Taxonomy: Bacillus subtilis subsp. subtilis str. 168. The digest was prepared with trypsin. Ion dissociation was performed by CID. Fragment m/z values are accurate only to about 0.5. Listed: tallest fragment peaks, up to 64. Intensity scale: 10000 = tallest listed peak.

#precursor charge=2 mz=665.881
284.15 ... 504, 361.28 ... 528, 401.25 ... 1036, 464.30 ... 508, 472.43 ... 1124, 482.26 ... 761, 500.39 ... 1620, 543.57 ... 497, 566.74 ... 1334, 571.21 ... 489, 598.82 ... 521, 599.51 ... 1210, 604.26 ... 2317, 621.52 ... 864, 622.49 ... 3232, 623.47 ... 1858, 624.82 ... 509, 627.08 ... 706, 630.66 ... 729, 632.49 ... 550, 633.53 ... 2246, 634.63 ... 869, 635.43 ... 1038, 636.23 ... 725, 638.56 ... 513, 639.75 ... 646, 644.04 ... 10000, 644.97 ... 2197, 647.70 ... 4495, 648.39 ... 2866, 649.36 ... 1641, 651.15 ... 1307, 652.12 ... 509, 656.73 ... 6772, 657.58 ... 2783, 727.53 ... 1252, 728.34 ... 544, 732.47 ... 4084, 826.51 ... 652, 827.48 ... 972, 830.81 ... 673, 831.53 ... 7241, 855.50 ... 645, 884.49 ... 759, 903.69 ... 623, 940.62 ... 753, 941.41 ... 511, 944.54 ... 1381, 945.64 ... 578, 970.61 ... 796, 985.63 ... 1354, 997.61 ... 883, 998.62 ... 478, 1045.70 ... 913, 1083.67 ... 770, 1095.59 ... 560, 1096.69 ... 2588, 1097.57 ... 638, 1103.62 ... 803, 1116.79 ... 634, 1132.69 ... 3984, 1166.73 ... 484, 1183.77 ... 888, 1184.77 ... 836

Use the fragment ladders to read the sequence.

The neutral mass of the precursor (m/z 665.881, 2+) is 1329.747 Da.

y ions, from the C-terminus, starting at water plus a proton (19.018):
y 361.28: +342.26 = tentatively R + W, order unknown
y 604.26: +242.98 = tentatively D + K/Q, or E + N, or G + W, or R + S, order unknown
y 732.47: +128.21 = K/Q
y 831.53: +99.06 = V
y 944.54: +113.01 = L/I
y 1045.70: +101.16 = T
y 1132.69: +86.99 = S
Delta (MH+ - last y): 198.06 = tentatively P + T, or V + V, order unknown

The b series goes from the N-terminus, and its starting value is a proton (1.007):
b 500.39: +499.38 = a gap, left open
b 599.51: +99.12 = V
b 727.53: +128.02 = K/Q
b 970.61: +243.08 = tentatively D + K/Q, or E + N, or G + W, or R + S, order unknown
b 1083.67: +113.06 = L/I
b 1184.77: +101.10 = T
Last b -> MH+ - H2O (whole peptide): 127.97 = K/Q

Together the steps give [198.06]STLV(K/Q)[243.08]LT(K/Q), with each open stretch written as its mass. Any L could be I.

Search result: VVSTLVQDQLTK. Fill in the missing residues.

198.06: VV, 198.137 by calculation
243.08: DQ, 243.086 by calculation
The whole peptide comes to 1329.750 Da, against 1329.747 measured.

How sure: 99%
Identified fragments:
  361.28 y3
  604.26 y5
  732.47 y6
  831.53 y7
  944.54 y8
  1045.70 y9
  1132.69 y10
  500.39 b5
  599.51 b6
  727.53 b7
  970.61 b9
  1083.67 b10
  1184.77 b11
  1166.73 b11-H2O
  472.43 a5
  656.73 prec-H2O++
  728.34 b7 isotope
  945.64 y8 isotope